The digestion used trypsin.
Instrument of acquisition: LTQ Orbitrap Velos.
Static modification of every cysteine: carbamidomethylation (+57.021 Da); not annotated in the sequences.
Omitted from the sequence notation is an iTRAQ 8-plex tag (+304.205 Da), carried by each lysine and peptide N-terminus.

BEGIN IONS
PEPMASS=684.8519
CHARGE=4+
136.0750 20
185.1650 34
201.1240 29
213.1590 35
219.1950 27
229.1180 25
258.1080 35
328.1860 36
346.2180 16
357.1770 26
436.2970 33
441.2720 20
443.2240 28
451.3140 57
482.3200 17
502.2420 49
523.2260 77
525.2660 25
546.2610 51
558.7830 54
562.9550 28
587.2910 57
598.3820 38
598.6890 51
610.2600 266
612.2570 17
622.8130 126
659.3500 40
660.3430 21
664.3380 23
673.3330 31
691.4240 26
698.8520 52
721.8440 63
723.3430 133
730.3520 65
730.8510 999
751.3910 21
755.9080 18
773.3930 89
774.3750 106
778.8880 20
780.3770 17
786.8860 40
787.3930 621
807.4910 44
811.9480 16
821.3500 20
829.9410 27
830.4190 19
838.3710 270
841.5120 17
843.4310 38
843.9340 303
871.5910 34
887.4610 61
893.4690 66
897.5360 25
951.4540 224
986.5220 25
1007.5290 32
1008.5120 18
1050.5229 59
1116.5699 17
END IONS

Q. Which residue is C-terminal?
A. Methionine, M.

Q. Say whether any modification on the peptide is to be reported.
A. Yes - oxidation on M1 and oxidation on M22.

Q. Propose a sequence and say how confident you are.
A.
1) M[+15.9949]DALHDIGATDILVLDISNSRM[+15.9949] [confident, 99%]

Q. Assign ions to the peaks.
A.
m/z 185.1650: internal LV-CO
m/z 201.1240: internal IS
m/z 213.1590: internal LV
m/z 229.1180: internal DI
m/z 328.1860: internal VLD
m/z 357.1770: internal DIGA
m/z 441.2720: internal DILV
m/z 502.2420: b6^2
m/z 523.2260: y4
m/z 546.2610: y5-CH4SO
m/z 558.7830: b7^2
m/z 587.2910: b8^2
m/z 610.2600: y5
m/z 622.8130: b9^2
m/z 664.3380: b10-H2O^2
m/z 673.3330: b10^2
m/z 721.8440: b11-H2O^2
m/z 723.3430: y6
m/z 730.8510: b11^2
m/z 751.3910: b4
m/z 773.3930: y14-H2O^2
m/z 774.3750: y7-CH4SO
m/z 787.3930: b12^2
m/z 821.3500: y7-NH3
m/z 838.3710: y7
m/z 843.9340: b13^2
m/z 887.4610: y8-CH4SO
m/z 893.4690: b14^2
m/z 951.4540: y8
m/z 986.5220: y9-CH4SO
m/z 1007.5290: b16^2
m/z 1050.5229: y9
m/z 1116.5699: b7

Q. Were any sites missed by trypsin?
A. Number missed: 1, directly after R21.